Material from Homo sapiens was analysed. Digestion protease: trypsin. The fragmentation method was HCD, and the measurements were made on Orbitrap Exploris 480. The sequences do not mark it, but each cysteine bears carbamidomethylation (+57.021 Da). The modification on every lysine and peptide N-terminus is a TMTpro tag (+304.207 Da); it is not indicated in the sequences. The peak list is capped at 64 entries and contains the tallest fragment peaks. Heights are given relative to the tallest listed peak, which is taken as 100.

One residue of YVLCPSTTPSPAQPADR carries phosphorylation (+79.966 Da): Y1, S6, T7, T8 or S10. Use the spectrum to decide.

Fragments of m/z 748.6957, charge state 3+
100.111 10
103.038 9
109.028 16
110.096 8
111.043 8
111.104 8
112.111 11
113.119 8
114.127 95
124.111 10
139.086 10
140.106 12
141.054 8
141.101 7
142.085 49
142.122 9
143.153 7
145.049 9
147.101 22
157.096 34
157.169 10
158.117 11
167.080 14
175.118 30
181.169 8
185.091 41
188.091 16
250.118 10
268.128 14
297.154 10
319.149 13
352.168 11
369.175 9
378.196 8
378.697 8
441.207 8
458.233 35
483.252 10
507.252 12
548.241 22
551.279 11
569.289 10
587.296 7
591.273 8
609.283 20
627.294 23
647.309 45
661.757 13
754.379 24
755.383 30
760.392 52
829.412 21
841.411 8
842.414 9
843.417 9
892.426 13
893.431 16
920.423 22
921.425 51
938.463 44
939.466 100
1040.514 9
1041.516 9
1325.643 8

It is Y1, and not S6, that fits b1 at 548.241, b2 at 647.309 and b3 at 760.392. Y1, not T7, is consistent with b1 at 548.241, b2 at 647.309 and b3 at 760.392. Ion(s) b1 at 548.241, b2 at 647.309 and b3 at 760.392: match for Y1, no match for T8. It is on Y1, making the peptide Y(+79.97)VLCPSTTPSPAQPADR.

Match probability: 99%
Assignments: 175.118 y1; 458.233 y4; 754.379 y7; 841.411 y8; 938.463 y9; 548.241 b1; 647.309 b2; 760.392 b3; 920.423 b4; 441.207 y4-NH3; 892.426 a4; 297.154 int PAQ